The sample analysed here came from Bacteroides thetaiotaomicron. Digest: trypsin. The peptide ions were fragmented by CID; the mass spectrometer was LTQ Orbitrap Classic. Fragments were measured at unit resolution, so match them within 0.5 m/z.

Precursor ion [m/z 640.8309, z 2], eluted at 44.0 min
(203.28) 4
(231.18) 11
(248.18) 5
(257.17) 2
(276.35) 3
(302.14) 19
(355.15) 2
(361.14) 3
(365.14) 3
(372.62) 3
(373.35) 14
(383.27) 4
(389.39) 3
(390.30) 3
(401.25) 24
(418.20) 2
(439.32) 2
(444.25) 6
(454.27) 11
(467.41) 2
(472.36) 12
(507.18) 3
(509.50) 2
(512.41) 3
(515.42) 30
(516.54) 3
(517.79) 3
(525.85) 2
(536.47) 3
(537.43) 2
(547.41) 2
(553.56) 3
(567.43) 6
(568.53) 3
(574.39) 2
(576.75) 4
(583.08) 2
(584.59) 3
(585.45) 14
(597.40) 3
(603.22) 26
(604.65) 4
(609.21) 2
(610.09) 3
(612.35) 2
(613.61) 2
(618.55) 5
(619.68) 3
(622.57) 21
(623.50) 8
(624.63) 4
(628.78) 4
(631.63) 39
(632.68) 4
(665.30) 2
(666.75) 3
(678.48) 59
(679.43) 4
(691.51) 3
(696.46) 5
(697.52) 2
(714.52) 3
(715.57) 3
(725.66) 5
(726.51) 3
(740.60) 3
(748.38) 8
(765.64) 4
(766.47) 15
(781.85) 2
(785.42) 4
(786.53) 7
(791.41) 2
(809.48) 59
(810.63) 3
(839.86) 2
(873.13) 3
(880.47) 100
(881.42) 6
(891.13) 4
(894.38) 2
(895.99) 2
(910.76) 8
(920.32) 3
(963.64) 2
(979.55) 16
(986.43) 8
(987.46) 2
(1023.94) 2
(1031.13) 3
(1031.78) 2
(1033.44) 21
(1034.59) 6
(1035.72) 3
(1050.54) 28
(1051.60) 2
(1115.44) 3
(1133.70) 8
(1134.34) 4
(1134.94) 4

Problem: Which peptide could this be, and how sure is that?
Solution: TEAVAMYPGITK (very high, 99%)

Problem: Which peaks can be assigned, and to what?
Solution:
y2: 248.18
y5: 515.42
y6: 678.48
y7: 809.48
y8: 880.47
y9: 979.55
y10: 1050.54
b2: 231.18
b3: 302.14
b4: 401.25
b5: 472.36
b6: 603.22
b7: 766.47
b9: 920.32
b10: 1033.44
y7-H2O: 791.41
b4-H2O: 383.27
b5-H2O: 454.27
b6-H2O: 585.45
b7-H2O: 748.38
a2: 203.28
a4: 373.35
a5: 444.25
parent-H2O²⁺: 631.63
y5 iso1: 516.54
y6 iso1: 679.43
y7 iso1: 810.63
y8 iso1: 881.42
b10 iso1: 1034.59
y10 iso1: 1051.60

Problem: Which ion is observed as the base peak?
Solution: The peak at m/z 880.47 comes from y8, that is, the last 8 residues (AMYPGITK), charge 1+.

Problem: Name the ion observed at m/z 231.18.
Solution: The identity of the m/z 231.18 peak is b2: the first 2 residues (TE), charge 1+.